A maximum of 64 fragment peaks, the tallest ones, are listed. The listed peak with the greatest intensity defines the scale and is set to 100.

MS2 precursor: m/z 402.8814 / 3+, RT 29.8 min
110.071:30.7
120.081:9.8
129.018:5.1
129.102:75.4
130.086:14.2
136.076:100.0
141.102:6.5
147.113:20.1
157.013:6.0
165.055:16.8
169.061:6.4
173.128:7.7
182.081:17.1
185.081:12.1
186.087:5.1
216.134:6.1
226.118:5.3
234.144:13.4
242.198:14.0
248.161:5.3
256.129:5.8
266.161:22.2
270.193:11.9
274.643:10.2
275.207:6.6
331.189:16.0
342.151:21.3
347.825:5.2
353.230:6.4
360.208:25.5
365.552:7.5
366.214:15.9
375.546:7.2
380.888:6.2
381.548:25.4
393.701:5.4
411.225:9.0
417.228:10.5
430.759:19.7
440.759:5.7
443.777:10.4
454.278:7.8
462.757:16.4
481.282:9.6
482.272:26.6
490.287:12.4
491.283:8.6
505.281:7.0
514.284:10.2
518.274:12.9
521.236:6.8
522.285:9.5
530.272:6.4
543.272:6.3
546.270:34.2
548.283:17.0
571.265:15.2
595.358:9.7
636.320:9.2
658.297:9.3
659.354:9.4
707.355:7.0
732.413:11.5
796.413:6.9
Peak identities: 182.081 = y1 +Y | 411.225 = y3 +KT | 548.283 = y4 +H | 274.643 = y4++ | 331.189 = y5++ +L | 270.193 = b2 +RI | 417.228 = b3 +M(+15.99) | 546.270 = b4 +E | 659.354 = b5 +L | 796.413 = b6 +H | 462.757 = b7++ +K | 530.272 = y4-H2O | 353.230 = b3-CH4SO | 482.272 = b4-CH4SO | 595.358 = b5-CH4SO | 732.413 = b6-CH4SO | 242.198 = a2 | 518.274 = a4 | 381.548 = precursor-CH4SO+++ | 110.071 = immonium H | 136.076 = immonium Y
Best candidate: RIM(+15.99)ELHKTY
Certainty: very high
Close rivals: none
PTMs: oxidation on M3
Formula: C53H87N15O15S
From protein: Band 4.1-like protein 1 (EPB41L1, Q9H4G0)
Protein positions: 253-261
Measured neutral mass: 1205.622 Da

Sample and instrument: The sample originates from Homo sapiens. Experimental condition: extract: HLA-I bound peptides (immunoprecipitation). Protease digestion: not performed. The mass spectrometer used was Orbitrap Fusion Lumos, with HCD as the fragmentation method.